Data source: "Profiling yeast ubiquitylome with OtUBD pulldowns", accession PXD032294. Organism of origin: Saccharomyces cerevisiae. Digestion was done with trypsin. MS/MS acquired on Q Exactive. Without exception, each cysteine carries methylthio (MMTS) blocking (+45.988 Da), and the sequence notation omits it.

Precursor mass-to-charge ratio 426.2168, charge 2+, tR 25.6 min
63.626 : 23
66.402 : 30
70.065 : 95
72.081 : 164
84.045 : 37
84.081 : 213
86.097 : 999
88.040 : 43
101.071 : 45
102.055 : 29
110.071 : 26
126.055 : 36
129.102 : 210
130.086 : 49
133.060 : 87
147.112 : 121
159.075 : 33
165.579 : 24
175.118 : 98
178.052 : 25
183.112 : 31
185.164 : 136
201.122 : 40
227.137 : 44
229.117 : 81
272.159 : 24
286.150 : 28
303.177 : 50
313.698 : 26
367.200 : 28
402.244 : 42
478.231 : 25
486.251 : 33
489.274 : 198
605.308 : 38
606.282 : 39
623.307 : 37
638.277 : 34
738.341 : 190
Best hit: LDQQGYK, 90%
Mods: none
Chemical formula: C37H58N10O13
Calculated mass: 850.4185 Da
Precursor error: +0.7 ppm
Backbone bonds with an ion: 4 of 6
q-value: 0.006
Protein match: ADP-ribose pyrophosphatase (YSA1, Q01976)
Location: 204-210
Taxon: Saccharomyces cerevisiae
Observed mass: 850.419 Da
Stretches of unproven order: G5-Y6
Annotation: imm(Q-NH3) at 84.045 | imm(K-NH3) at 84.081 | imm(L/I) at 86.097 | imm(D) at 88.040 | imm(Q) at 101.071 | y1-H2O at 129.102 | y1-NH3 at 130.086 | y1 at 147.112 | a2 at 201.122 | b2 at 229.117 | y3 at 367.200 | y4-NH3 at 478.231 | y5-NH3 at 606.282 | y5 at 623.307 | y6 at 738.341